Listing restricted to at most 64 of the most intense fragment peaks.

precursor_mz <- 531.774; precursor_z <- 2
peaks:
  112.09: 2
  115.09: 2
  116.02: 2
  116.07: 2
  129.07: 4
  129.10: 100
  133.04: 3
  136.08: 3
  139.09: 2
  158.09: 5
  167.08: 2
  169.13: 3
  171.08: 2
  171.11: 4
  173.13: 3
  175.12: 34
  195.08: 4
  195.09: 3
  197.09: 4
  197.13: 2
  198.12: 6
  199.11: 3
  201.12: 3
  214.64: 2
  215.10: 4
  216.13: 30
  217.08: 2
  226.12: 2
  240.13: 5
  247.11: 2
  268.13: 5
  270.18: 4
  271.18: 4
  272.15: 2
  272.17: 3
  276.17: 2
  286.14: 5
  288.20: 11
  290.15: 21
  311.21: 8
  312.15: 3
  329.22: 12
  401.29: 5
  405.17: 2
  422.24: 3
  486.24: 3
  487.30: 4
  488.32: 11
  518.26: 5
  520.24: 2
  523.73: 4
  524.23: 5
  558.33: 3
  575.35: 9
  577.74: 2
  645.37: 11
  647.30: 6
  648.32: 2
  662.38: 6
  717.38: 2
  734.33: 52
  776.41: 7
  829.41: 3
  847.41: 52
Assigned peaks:
ion	m/z
imm R-NH3	112.09
y1-NH3	158.09
int. IS-CO	173.13
y1	175.12
b2-H2O	198.12
b2-NH3	199.11
int. IS	201.12
b2	216.13
int. SE	217.08
y2	290.15
b3-H2O	311.21
b3	329.22
y3	405.17
y4	518.26
y5	647.30
y6	734.33
y7-H2O	829.41
y7	847.41
Candidate: SKISELDDR
Posterior probability: 99%
PTMs: none
Monoisotopic mass: 1061.5353 Da
Matched intensity: 47%
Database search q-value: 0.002
Measured neutral mass: 1061.533 Da
Order not shown by the fragments: S1-K2

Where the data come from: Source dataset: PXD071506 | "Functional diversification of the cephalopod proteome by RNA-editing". The study's record names Homo sapiens and Doryteuthis pealeii. Digested with trypsin. MS2 spectra: HCD, acquired on Orbitrap Exploris 480.